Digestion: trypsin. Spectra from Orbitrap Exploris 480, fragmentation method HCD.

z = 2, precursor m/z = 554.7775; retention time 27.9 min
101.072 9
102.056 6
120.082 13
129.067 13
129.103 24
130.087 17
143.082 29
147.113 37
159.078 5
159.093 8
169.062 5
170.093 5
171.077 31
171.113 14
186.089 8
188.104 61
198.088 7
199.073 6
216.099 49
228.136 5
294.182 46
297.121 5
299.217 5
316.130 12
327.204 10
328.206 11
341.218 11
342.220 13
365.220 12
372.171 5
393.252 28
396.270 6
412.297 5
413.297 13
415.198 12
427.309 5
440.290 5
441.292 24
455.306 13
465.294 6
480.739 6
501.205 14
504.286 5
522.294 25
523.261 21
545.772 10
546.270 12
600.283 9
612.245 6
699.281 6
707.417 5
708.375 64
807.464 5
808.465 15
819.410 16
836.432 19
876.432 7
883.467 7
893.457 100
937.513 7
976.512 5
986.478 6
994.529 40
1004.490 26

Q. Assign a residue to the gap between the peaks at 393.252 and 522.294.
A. A residue mass of 129.043, that of glutamate (E), matches the observed gap of 129.042.

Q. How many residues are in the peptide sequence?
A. 9 residues.

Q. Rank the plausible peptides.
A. NTGQWEVFK - high

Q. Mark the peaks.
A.
m/z 893.457: y7
m/z 708.375: y5
m/z 188.104: a2
m/z 216.099: b2
m/z 294.182: y2
m/z 147.113: y1
m/z 393.252: y3
m/z 522.294: y4
m/z 129.103: y1-18
m/z 836.432: y6
m/z 130.087: y1-17
m/z 819.410: y6-17
m/z 120.082: Imm-F
m/z 415.198: internal WEV
m/z 316.130: internal WE
m/z 546.270: p-18^2+ isotope
m/z 545.772: p-18^2+
m/z 101.072: Imm-Q
m/z 159.093: Imm-W
m/z 186.089: internal GQ
m/z 876.432: y7-17
m/z 198.088: b2-18
m/z 199.073: b2-17
m/z 102.056: Imm-E
m/z 699.281: b6-17
m/z 372.171: internal GQW
m/z 159.078: internal TG
m/z 504.286: y4-18

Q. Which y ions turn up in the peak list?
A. y1, y2, y3, y4, y5, y6 and y7.

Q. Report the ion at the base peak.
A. m/z 893.457 is y7: the last 7 residues (GQWEVFK), charge 1+.